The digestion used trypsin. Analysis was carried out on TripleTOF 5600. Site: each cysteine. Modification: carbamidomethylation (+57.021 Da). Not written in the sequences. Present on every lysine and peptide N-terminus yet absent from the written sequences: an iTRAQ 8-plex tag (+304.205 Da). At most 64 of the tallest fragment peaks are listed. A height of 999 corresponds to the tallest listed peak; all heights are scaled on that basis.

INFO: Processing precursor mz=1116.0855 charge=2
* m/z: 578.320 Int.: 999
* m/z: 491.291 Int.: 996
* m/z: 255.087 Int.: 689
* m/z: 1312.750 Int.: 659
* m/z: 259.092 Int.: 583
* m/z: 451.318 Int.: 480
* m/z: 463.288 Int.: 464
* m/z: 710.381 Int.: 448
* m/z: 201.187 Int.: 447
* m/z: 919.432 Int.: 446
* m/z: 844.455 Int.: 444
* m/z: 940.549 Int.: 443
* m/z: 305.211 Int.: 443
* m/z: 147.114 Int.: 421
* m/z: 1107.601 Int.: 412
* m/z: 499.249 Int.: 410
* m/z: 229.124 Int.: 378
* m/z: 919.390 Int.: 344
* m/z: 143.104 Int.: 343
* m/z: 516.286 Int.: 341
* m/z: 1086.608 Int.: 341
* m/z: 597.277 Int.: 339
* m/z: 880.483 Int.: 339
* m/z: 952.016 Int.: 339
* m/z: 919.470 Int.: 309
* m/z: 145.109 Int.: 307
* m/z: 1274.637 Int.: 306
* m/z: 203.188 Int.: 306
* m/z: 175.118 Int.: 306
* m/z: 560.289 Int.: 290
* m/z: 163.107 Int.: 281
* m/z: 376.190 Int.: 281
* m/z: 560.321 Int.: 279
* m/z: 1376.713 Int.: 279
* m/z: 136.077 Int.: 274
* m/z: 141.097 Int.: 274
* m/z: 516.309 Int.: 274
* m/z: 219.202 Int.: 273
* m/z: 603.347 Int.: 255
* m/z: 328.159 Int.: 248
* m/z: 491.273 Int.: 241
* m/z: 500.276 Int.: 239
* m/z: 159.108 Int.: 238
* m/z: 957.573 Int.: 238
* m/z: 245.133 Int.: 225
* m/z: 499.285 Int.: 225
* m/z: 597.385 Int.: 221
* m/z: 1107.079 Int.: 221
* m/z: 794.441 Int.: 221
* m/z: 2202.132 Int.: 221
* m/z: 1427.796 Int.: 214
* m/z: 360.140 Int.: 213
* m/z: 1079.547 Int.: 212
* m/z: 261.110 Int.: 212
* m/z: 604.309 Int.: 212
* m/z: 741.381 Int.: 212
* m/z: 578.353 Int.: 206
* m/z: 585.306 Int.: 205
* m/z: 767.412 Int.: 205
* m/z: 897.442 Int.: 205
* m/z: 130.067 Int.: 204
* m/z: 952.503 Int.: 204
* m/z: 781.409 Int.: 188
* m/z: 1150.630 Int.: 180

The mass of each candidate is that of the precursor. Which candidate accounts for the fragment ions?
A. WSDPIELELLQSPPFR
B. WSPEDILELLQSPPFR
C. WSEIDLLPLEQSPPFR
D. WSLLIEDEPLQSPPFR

B.

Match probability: 99%
Interpreted peaks: 175.118: y1, 516.286: y4, 844.455: y7, 1086.608: y9, 1312.750: y11, 1427.796: y12, 491.291: b1, 578.320: b2, 919.432: b5, 1274.637: b8, 585.306: y5-H2O, 560.321: b2-H2O, 463.288: a1, 1107.079: precursor-H2O++, 1107.601: precursor-NH3++, 305.211: intact tag